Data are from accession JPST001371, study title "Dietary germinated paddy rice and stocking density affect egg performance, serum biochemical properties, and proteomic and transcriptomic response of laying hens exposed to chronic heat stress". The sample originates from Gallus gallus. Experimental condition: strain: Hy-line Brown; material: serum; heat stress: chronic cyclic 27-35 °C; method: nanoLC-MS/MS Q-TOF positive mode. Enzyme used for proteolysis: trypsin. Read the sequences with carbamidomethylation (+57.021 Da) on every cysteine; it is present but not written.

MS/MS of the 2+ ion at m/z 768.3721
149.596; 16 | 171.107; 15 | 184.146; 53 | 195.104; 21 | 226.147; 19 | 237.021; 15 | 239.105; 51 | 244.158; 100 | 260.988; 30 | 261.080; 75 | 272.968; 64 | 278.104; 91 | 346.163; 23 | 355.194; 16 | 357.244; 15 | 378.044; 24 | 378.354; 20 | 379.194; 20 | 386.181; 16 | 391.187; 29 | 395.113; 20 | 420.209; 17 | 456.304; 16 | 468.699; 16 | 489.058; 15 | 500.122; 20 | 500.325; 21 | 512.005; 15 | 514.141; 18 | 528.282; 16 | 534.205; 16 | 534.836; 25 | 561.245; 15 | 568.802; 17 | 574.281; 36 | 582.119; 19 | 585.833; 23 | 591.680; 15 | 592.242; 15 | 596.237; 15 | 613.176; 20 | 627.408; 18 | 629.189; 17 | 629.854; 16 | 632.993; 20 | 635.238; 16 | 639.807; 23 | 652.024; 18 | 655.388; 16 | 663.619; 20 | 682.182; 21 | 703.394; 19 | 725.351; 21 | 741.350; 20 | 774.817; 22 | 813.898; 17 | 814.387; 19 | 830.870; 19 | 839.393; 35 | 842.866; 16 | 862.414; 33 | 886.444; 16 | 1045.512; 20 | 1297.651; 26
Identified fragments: {"y2": 244.158, "y3": 357.244, "y4": 456.304, "y11": 1297.651, "b2": 239.105, "y2-H2O": 226.147, "y9-H2O": 1045.512}
Proposed peptide: THSFSVEEYVLPK
Assignment confidence: 0.90
Chemical formula: C71H106N16O22 | Calculated mass: 1534.7668 Da | Precursor error: -24.1 ppm | Share of listed intensity explained: 16% | Bonds covered: 4 of 12 | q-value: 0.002